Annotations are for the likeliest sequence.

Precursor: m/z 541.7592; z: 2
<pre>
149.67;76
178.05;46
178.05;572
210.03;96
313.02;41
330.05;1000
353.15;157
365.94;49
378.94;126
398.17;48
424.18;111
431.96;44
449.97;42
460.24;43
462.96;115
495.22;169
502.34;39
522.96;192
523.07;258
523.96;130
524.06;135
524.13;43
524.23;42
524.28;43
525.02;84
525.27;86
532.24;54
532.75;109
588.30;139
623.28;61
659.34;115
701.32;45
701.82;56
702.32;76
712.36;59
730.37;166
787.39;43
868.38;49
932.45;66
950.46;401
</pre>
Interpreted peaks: [(353.15, "y3"), (424.18, "y4"), (495.22, "y5"), (623.28, "y6"), (868.38, "y9"), (460.24, "b5"), (588.30, "b6"), (659.34, "b7"), (730.37, "b8"), (787.39, "b9"), (950.46, "b10"), (712.36, "b8-H2O"), (932.45, "b10-H2O"), (532.75, "p-H2O++")]
Peptide: TISASQAAGYN (0.99)
Modifications: none; Molecular formula: C45H71N13O18; Calculated monoisotopic mass: 1081.5040 Da; Error: -0.1 ppm; Matched intensity: 32%; Cleavages seen: 7 of 10; From protein: Staphylococcal secretory antigen ssaA2 (ssaA2, Q99RX4); Residues: 254-264; Termini: one end was not made by the enzyme; Order taken from the database: T1-I2, S3-S5

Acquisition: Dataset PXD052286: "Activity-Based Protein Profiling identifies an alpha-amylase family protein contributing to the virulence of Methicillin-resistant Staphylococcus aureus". The sample material stems from Staphylococcus aureus. Recorded for this sample: strain: USA300 JE2; material: cells; medium: tryptic soy agar with 100 mM MgCl2; time: 24 h growth; extract: streptavidin enrichment of probe-labelled proteins. Digestion enzyme: trypsin. Acquired on LTQ Orbitrap with CID.